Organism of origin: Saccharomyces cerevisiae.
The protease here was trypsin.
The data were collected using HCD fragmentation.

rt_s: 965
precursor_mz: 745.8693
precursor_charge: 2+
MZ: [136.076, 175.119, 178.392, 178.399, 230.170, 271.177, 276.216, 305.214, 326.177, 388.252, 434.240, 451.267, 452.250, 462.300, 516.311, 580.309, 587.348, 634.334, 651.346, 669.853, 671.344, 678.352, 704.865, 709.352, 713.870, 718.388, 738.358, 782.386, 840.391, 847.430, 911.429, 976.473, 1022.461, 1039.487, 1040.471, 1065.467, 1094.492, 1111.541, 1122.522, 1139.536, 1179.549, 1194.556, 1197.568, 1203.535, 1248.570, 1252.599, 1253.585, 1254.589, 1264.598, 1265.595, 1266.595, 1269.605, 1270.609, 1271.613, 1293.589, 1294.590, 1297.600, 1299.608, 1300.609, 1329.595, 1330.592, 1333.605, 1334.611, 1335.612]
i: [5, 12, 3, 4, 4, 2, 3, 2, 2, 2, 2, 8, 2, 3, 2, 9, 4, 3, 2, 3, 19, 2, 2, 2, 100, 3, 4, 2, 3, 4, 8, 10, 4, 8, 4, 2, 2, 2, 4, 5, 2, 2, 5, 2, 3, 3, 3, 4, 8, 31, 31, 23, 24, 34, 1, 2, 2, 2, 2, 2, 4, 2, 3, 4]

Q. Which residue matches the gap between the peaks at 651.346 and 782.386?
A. Gap of 131.040 observed, consistent with residue mass 131.040 for methionine (M).

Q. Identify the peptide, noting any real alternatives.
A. (+304.21)-M(+15.99)QAMEEYIR
Posterior probability: 0.99
Other contenders: n/a

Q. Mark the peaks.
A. 136.076 Imm-Y | 175.119 y1 | 271.177 y2-NH3 | 305.214 whole tag | 434.240 y3-NH3 | 451.267 y3 | 452.250 b1 | 516.311 b2-CH4SO | 580.309 b2 | 587.348 b3-CH4SO | 651.346 b3 | 709.352 y5 | 713.870 p-CH4SO++ | 718.388 b4-CH4SO | 782.386 b4 | 840.391 y6 | 847.430 b5-CH4SO | 911.429 b5 | 976.473 b6-CH4SO | 1022.461 b6-H2O | 1039.487 y8 | 1040.471 b6 | 1139.536 b7-CH4SO | 1203.535 b7

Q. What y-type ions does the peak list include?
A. y1, y3, y5, y6 and y8.

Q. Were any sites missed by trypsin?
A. There are none.

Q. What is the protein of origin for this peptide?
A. U3 small nucleolar ribonucleoprotein protein LCP5 (LCP5, P40079), residues 242 to 250.

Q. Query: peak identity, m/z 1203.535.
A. m/z 1203.535: b7, the first 7 residues (MQAMEEY), charge 1+.